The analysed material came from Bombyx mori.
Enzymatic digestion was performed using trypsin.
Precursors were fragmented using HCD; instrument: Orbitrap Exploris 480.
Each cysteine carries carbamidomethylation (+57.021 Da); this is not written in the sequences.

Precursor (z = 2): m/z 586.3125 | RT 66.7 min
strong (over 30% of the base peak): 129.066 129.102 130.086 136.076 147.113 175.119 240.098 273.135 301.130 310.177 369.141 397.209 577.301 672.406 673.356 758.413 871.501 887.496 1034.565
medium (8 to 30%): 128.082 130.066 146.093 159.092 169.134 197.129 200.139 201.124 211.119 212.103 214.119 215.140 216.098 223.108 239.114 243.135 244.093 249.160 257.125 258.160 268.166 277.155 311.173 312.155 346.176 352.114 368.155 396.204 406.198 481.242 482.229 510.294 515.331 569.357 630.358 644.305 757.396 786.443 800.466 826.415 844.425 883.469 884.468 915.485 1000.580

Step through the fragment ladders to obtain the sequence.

Precursor m/z 586.3125, charge 2+, neutral mass 1170.610 Da.

y-ion ladder, read starting at the C-terminus, from H2O plus a proton (19.018):
y1 175.119: +156.101 = R
y? 515.331: +340.212 = a gap, left open
y? 630.358: +115.027 = D
y? 758.413: +128.055 = Q
y? 871.501: +113.088 = L/I
y? 1034.565: +163.064 = Y
Going from the last y ion to the whole peptide (MH+): 137.05 = H

b ladder, starting at 1.007 for a proton, read from the N-terminus:
b2 301.130: +300.123 = a gap, perhaps H + Y, or N + W
b? 883.469: +582.339 = a gap, left open
Step from the last b ion to MH+ less water: 270.14 = a gap, perhaps N + R

From b 883.469, y 515.331 and the neutral mass: 226.18 = maybe L/I + L/I
From b 883.469, y 175.119 and the neutral mass: 114.04 = N

The steps fix HYLQD[226.18]NR, where a mass stands for residues that they leave open. L is written for L/I.

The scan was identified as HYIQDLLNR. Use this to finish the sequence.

LL accounts for the 226.18 gap (calc. 226.168).
Peptide mass: 1170.615 Da (calculated).

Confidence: almost certain, 99%
Annotated peaks: 175.119 [y_1], 515.331 [y_4], 630.358 [y_5], 758.413 [y_6], 871.501 [y_7], 1034.565 [y_8], 301.130 [b_2], 883.469 [b_7], 396.204 [b_3-H2O], 273.135 [a_2], 136.076 [imm Y]